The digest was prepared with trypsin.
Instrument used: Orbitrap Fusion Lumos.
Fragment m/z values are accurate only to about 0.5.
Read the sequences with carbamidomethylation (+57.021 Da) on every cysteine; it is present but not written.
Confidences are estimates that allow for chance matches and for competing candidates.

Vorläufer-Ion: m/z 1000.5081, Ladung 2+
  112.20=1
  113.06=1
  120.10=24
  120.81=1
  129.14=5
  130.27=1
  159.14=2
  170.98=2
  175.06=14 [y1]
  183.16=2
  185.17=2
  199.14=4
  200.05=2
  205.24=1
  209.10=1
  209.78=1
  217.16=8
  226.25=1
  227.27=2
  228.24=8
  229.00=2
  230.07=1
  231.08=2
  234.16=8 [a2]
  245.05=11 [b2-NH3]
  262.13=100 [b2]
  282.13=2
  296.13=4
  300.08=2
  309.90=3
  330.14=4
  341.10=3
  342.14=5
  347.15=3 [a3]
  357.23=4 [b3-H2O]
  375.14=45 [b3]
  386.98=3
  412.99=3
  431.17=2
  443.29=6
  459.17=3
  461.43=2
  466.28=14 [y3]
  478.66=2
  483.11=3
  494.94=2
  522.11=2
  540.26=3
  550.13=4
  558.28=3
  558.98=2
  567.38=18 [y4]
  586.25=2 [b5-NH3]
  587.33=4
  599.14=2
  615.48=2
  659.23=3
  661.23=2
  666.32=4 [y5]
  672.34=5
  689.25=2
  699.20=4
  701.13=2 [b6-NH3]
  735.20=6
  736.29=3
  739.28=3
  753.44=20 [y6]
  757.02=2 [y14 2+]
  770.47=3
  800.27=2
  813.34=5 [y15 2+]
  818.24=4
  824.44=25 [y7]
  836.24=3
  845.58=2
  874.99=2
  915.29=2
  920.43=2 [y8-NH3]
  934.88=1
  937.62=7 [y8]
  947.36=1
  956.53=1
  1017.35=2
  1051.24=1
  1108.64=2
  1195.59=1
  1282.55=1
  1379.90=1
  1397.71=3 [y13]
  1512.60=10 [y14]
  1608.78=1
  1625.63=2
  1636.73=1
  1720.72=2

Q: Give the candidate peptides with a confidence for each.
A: FNLIDDSSGNLASVTYKR (0.99)